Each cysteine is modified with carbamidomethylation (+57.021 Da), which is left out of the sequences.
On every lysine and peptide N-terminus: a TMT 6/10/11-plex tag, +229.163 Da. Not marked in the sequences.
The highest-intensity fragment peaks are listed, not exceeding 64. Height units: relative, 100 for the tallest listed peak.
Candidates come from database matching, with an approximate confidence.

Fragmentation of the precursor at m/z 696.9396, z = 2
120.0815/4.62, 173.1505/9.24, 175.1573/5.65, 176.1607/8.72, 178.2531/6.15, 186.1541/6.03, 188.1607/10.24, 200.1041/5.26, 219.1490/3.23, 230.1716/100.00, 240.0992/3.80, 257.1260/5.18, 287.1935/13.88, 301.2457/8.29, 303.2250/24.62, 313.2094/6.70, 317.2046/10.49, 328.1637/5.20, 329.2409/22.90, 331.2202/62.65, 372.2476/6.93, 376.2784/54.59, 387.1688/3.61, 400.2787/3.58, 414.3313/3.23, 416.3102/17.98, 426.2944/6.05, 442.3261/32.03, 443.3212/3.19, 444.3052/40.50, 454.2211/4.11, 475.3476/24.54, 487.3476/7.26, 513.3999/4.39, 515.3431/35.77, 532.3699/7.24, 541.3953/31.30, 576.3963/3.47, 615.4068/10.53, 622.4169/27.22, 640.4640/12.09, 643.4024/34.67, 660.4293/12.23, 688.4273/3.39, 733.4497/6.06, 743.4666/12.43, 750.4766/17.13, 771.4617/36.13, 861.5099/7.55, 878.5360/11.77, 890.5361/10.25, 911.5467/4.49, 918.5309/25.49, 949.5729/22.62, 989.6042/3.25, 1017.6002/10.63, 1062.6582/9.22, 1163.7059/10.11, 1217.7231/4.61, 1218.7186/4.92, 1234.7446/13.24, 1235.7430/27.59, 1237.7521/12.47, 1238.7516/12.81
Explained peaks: 376.2784 (y1+ +K); 475.3476 (y2+ +V); 622.4169 (y3+ +F); 750.4766 (y4+ +Q); 878.5360 (y5+ +Q); 949.5729 (y6+ +A); 1062.6582 (y7+ +I); 331.2202 (b1+ +T); 444.3052 (b2+ +I); 515.3431 (b3+ +A); 643.4024 (b4+ +Q); 771.4617 (b5+ +Q); 918.5309 (b6+ +F); 1017.6002 (b7+ +V); 733.4497 (y4-NH3+); 861.5099 (y5-NH3+); 426.2944 (b2-H2O+); 303.2250 (a1+); 416.3102 (a2+); 487.3476 (a3+); 615.4068 (a4+); 743.4666 (a5+); 890.5361 (a6+); 989.6042 (a7+); 688.4273 (parent-NH3++); 200.1041 (int(AQ)); 257.1260 (int(QQ)); 328.1637 (int(AQQ)); 120.0815 (imm. F); 230.1716 (tag ion)
Match: TIAQQFVK
Confidence in the match: 0.99
Close rivals: none found
Modifications: only the fixed ones; Calculated monoisotopic mass: 1391.8542 Da; Explained intensity: 66%; Protein's organism: Desulfitobacterium hafniense; Precursor neutral mass: 1391.865 Da; Order taken from the database: none

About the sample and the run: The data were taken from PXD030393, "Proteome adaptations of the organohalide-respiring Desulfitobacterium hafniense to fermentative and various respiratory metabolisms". The sample is from Desulfitobacterium hafniense DCB-2. Recorded for this sample: strain: DCB-2; material: cells; extract: OFF-Gel peptide fraction; fraction: 12. Digestion was done with trypsin. The peptide ions were fragmented by HCD; the mass spectrometer was Orbitrap Fusion Lumos.